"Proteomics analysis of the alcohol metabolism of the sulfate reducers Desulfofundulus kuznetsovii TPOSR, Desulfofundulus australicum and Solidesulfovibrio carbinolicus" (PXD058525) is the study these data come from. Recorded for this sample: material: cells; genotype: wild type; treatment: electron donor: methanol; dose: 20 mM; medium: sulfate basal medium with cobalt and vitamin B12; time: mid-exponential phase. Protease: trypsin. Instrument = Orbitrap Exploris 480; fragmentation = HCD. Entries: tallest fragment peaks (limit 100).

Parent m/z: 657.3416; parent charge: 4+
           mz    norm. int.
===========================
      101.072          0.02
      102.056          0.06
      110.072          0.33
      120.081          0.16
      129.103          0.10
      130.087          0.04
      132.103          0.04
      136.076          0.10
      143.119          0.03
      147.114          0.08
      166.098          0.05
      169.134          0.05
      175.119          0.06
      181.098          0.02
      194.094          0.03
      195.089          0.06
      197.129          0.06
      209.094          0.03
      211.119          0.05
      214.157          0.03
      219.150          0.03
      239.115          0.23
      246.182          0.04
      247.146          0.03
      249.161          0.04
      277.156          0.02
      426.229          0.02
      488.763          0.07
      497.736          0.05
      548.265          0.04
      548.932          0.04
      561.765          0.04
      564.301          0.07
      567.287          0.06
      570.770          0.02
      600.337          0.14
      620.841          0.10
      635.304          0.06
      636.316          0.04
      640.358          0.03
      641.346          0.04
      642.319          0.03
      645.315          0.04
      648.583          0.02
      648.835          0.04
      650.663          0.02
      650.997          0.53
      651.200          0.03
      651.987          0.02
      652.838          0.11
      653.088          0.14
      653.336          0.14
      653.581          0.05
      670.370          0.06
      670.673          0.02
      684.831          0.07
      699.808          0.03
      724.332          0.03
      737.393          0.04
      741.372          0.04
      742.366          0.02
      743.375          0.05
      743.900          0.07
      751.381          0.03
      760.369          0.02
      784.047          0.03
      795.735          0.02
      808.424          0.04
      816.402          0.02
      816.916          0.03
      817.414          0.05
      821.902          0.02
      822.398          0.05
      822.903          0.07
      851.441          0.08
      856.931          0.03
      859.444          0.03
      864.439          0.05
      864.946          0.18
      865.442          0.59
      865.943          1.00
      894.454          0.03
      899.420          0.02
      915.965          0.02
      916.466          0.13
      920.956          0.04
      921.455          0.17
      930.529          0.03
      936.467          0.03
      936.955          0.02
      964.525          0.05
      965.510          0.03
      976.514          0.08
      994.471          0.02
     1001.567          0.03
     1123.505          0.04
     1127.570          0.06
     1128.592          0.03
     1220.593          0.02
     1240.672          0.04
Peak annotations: Imm-H 110.072; y(16)-NH3 2+ 921.455; Imm-F 120.081; y(6) 600.337; precursor-NH3 4+ 653.088; precursor-NH3 4+ 13C 653.336; precursor-H2O 4+ 652.838; y(1)-H2O 129.103; Imm-Y 136.076; y(11) 2+ 620.841; y(1) 147.114; y(8) 851.441; y(13) 2+ 743.900; b(14)-H2O 2+ 822.903; y(10) 2+ 564.301; b(12)-H2O 2+ 684.831; b(11)-H2O 2+ 635.304; y(10) 1127.570; Imm-E 102.056; b(5)-NH3 567.287; y(12) 2+ 670.370; precursor-NH3 4+ 13C2 653.581; b(8)-H2O 864.439; y(9) 964.525; b(9)-NH3 2+ 497.736; y(16)-H2O 2+ 920.956; b(13)-H2O 2+ 741.372; y(7) 737.393; y(11) 1240.672; b(10)-H2O 2+ 561.765; b(10)-NH3 1123.505; y(14) 2+ 808.424; y(1)-NH3 130.087; a(2) 214.157; b(7)-NH3 751.381; b(16)-H2O 2+ 936.467; b(9)-NH3 994.471; b(10) 2+ 570.770; b(16)-NH3 2+ 936.955; y(21) 3+ 795.735; y(8) 2+ 426.229; a(1) 101.072
Suggested sequence: QLGREPSNEEFVLYLNHPGDALK - 99%
Theoretical neutral mass: 2625.3187 Da; Precursor error: +7.1 ppm; Precursor neutral mass: 2625.337 Da; Order taken from the database: Q1-L2, G3-E9, P18-L22